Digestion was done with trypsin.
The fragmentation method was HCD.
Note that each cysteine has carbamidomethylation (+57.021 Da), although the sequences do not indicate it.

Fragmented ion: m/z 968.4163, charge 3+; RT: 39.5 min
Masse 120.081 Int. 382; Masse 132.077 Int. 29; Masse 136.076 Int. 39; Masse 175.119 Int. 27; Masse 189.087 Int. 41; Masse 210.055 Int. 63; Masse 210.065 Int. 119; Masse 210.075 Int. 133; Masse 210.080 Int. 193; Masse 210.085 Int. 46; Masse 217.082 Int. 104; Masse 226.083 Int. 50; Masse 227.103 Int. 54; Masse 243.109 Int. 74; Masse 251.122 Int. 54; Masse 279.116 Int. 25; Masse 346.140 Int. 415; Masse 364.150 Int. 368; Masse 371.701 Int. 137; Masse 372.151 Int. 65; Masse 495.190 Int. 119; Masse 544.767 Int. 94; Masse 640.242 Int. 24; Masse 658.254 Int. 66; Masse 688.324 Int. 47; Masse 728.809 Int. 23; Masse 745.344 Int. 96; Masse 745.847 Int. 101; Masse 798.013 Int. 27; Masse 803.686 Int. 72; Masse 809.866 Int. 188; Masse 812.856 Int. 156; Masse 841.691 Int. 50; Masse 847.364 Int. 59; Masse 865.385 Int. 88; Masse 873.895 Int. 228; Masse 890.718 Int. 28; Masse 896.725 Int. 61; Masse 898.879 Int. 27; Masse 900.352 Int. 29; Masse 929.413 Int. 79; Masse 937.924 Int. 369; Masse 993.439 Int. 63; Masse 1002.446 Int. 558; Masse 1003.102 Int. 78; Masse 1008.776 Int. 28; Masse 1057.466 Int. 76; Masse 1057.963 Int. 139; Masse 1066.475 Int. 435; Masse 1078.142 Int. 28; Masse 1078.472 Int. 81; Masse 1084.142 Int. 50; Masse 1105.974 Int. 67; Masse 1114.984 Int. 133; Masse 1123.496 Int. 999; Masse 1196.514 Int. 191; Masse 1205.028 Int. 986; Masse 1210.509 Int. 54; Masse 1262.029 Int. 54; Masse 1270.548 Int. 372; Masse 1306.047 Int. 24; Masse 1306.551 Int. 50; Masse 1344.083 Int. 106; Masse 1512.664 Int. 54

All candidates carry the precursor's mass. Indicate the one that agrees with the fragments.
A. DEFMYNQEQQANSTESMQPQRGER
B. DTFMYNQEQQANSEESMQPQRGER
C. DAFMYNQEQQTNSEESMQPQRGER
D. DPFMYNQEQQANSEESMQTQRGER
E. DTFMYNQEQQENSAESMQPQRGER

(E)
Per candidate, the matched b and y ions number 3 for A, 17 for B, 3 for C, 1 for D and 19 for E.

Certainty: very strong, 99%
Matched peaks: 120.081 is imm F | 136.076 is imm Y | 175.119 is y1 | 189.087 is a2 | 217.082 is b2 | 243.109 is int(NQ) | 251.122 is int(FM-CO) | 279.116 is int(FM) | 346.140 is b3-H2O | 364.150 is b3 | 371.701 is y6²⁺ | 372.151 is int(NQE) | 495.190 is b4 | 544.767 is y9²⁺ | 640.242 is b5-H2O | 658.254 is b5 | 688.324 is y12²⁺ | 745.344 is y13²⁺ | 745.847 is y13²⁺ isotope | 809.866 is y14²⁺ | 847.364 is y21³⁺ | 865.385 is y15-NH3²⁺ | 873.895 is y15²⁺ | 900.352 is b7 | 929.413 is y16-NH3²⁺ | 937.924 is y16²⁺ | 993.439 is y17-H2O²⁺ | 1002.446 is y17²⁺ | 1057.466 is y18-H2O²⁺ | 1057.963 is y18-NH3²⁺ | 1066.475 is y18²⁺ | 1114.984 is y19-NH3²⁺ | 1123.496 is y19²⁺ | 1196.514 is y20-NH3²⁺ | 1205.028 is y20²⁺ | 1262.029 is y21-NH3²⁺ | 1270.548 is y21²⁺ | 1344.083 is y22²⁺